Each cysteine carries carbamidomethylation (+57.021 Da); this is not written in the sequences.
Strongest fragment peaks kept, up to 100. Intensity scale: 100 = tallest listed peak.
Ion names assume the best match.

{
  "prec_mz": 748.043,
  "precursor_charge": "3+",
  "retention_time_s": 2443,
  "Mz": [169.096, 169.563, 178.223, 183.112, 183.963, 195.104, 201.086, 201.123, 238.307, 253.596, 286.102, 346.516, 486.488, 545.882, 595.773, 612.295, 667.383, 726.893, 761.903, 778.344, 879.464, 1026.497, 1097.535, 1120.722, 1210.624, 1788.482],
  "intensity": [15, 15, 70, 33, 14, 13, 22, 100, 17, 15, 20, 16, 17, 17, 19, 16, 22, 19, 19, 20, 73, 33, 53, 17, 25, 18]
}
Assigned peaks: 667.383 -> y6, 879.464 -> y8 +PD, 1026.497 -> y9 +M(ox), 1097.535 -> y10 +A, 1210.624 -> y11 +L, 761.903 -> y15^2+, 201.123 -> a2, 201.086 -> AE internal
Best candidate: EVAEGYAAAAVLAM(ox)PDQHLAAK
Certainty: 0.90
Modifications: oxidation on M14
Elemental formula: C98H156N26O32S
Calculated mass: 2241.1100 Da
Bonds covered: 6 of 21
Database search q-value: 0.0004
Protein: Glycerol-3-phosphate dehydrogenase [NAD(P)+] (gpsA, A0QRJ6)
Protein positions: 146-167
Measured neutral mass: 2241.107 Da
Residues the ladder does not order: E1-A7, A8-V11, P15-D16, Q17-K22

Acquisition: Sample source (organism): Mycolicibacterium smegmatis. Experimental condition: material: cells; genotype: wild type (untagged); time: stationary phase (24 h); medium: Middlebrook 7H9 with 0.2% glycerol and 0.05% Tween 80; extract: anti-FLAG immunoprecipitation eluate. Digestion: trypsin. Spectra from Orbitrap Fusion Lumos, fragmentation method HCD.